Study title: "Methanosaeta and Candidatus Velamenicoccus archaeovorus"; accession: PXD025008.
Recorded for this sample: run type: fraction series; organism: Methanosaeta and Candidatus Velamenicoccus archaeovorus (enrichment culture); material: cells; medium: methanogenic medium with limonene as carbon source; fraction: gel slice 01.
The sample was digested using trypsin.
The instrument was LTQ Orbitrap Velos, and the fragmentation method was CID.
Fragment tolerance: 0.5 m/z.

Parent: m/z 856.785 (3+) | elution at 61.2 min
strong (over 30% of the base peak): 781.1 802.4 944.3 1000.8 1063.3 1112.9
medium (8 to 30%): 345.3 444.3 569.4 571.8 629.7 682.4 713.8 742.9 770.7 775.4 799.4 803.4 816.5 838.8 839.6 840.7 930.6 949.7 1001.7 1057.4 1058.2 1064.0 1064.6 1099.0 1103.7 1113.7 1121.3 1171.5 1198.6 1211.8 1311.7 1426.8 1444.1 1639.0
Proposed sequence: LDVQLIADKEADDLVKGGEDVPTK (confidence 99%)
PTMs: none
Share of listed intensity explained: 70%
Bonds covered: 13 of 23
Precursor neutral mass: 2567.333 Da
Fragment matches: 1063.3 -> b20++ | 781.1 -> y22+++ | 802.4 -> y8 | 1000.8 -> y19++ | 944.3 -> y18++ | 1112.9 -> b21++ | 444.3 -> y4 | 1057.4 -> y20++ | 930.6 -> y9 | 629.7 -> y12++ | 803.4 -> y8 M+1 | 569.4 -> b5 | 345.3 -> y3 | 1639.0 -> b15 | 571.8 -> y11++ | 1103.7 -> b21-H2O++ | 1311.7 -> b12 | 1121.3 -> y21++ | 682.4 -> b6 | 1426.8 -> b13 | 770.7 -> b14++ | 1211.8 -> b23++